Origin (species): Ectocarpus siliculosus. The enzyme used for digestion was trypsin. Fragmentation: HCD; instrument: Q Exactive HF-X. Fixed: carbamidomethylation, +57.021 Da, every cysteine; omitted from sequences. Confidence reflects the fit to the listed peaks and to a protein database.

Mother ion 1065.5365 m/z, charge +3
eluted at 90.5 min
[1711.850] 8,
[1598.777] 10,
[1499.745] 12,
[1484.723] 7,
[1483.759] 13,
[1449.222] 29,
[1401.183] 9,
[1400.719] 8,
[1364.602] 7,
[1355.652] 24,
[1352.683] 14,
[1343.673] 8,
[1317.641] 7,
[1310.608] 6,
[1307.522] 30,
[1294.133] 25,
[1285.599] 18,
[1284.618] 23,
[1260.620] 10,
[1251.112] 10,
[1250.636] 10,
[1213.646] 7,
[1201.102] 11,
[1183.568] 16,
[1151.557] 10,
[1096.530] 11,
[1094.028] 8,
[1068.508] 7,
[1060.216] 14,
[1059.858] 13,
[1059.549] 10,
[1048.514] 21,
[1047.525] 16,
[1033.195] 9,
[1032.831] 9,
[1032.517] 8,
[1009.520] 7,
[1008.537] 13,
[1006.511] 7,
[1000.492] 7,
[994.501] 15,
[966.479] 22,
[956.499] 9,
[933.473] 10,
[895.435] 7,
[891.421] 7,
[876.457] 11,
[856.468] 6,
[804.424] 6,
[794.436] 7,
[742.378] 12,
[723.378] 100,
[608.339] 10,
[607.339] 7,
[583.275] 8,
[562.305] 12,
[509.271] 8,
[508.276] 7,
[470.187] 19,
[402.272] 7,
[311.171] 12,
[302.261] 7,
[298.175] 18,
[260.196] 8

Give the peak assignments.
260.196	y2
298.175	b3
311.171	int PNV
402.272	y4
509.271	b5
562.305	y5
583.275	y10-18^2
608.339	b6
742.378	y13^2
794.436	b8
804.424	y7
933.473	y8
966.479	y26^3
1006.511	b19^2
1008.537	b10
1032.517	y28^3
1059.549	p-18^3
1059.858	p-17^3
1094.028	y19^2
1096.530	y9
1151.557	y20^2
1183.568	y10
1201.102	y21^2
1250.636	y22^2
1260.620	b23^2
1284.618	y11
1285.599	y23-17^2
1294.133	y23^2
1343.673	y24^2
1355.652	y12
1449.222	y26^2
1483.759	b14
1499.745	y27^2
1598.777	y14
1711.850	b16

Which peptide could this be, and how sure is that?
1. VPTPNVSVVDLTCTLDKATSYEEICAAIK | 99%